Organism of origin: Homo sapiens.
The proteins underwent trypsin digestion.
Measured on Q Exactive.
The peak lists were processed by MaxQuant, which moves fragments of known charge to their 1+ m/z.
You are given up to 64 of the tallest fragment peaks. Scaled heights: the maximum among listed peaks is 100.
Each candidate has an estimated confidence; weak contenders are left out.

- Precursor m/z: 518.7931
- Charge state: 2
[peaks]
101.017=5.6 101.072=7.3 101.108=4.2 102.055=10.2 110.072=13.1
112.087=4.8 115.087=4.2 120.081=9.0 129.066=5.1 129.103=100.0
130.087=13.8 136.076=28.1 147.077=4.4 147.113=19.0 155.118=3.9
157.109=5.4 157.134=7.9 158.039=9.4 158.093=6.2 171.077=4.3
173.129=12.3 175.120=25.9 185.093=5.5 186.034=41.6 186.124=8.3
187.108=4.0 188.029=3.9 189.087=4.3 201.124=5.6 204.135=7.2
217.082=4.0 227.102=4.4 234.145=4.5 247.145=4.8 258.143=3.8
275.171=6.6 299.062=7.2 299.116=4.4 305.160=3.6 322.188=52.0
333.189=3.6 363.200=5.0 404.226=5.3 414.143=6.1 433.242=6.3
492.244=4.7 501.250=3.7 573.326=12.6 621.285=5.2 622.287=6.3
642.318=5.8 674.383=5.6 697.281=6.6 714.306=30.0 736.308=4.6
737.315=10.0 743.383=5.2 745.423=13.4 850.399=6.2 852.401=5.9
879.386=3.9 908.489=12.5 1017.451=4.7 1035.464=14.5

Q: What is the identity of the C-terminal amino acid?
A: K = lysine.

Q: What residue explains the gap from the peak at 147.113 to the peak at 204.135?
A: The gap amounts to 57.022; the matching residue is glycine (G) at residue mass 57.021.

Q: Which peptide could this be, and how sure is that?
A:
1) KYALQSAAGK [almost certain]

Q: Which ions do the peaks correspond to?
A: imm(Q) 101.072, a_1+ 101.108, y_1-H2O+ 129.103, y_1-NH3+ 130.087, imm(Y) 136.076, y_1+ 147.113, y_2-H2O+ 186.124, y_2-NH3+ 187.108, y_2+ 204.135, y_3-NH3+ 258.143, y_3+ 275.171, b_3+ 363.200, y_5+ 433.242, y_7+ 674.383, y_8+ 745.423, y_9+ 908.489

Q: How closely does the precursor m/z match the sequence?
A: Taking 518.7929 as the calculated m/z, the error equals +0.3 ppm.

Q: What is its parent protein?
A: Sister chromatid cohesion protein PDS5 homolog B (PDS5B, Q9NTI5), residues 418 to 427.